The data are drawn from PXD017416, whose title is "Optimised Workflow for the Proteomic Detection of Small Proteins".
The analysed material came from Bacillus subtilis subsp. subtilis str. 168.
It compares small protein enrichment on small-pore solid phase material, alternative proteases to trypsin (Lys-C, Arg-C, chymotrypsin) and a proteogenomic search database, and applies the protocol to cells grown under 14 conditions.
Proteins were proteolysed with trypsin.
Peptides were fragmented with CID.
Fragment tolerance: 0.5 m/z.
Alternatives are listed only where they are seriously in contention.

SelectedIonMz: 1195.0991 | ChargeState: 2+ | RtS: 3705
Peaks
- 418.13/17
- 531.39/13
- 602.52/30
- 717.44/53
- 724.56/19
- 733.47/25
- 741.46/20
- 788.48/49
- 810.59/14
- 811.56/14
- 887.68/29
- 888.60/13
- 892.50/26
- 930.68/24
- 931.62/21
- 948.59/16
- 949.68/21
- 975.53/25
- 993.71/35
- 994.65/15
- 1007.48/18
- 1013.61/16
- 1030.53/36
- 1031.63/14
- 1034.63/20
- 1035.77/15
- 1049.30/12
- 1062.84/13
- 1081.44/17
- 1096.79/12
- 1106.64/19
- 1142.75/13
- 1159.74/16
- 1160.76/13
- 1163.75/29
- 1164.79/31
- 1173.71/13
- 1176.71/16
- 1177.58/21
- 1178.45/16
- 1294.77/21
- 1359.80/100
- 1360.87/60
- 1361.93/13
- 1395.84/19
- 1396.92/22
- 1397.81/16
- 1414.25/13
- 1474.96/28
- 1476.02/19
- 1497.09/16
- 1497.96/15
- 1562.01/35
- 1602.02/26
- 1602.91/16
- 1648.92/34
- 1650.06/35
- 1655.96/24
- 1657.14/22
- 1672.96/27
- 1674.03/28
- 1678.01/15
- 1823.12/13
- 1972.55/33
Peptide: IDIVNWSSDPVEFVAN(deam)ALSPSK (98%)
Modified residues: deamidation on N16; Formula: C108H165N25O36; Calculated mass: 2388.1849 Da; Share of listed intensity explained: 58%; From protein: Transcription termination/antitermination protein NusA (nusA, P32727); Organism: Bacillus subtilis; Stretches of unproven order: I1-D2, I3-W6, P10-V11, S19-K22
Fragment matches: y4 418.13; y5 531.39; y6 602.52; y7 717.44; b6-NH3 724.56; b6 741.46; y8 788.48; b7-H2O 810.59; y9 887.68; y9 13C 888.60; b9-NH3 1013.61; b9 1030.53; b9 13C 1031.63; y10 1034.63; y10 13C 1035.77; y20 2+ 1081.44; y11 1163.75; y13 1359.80; y13 13C 1360.87; y14 1474.96; y14 13C 1476.02; y15 1562.01; b14 1602.02; b14 13C 1602.91; y16 1648.92; y16 13C 1650.06; b15-NH3 1655.96; b15-NH3 13C 1657.14; b15 1672.96; b15 13C 1674.03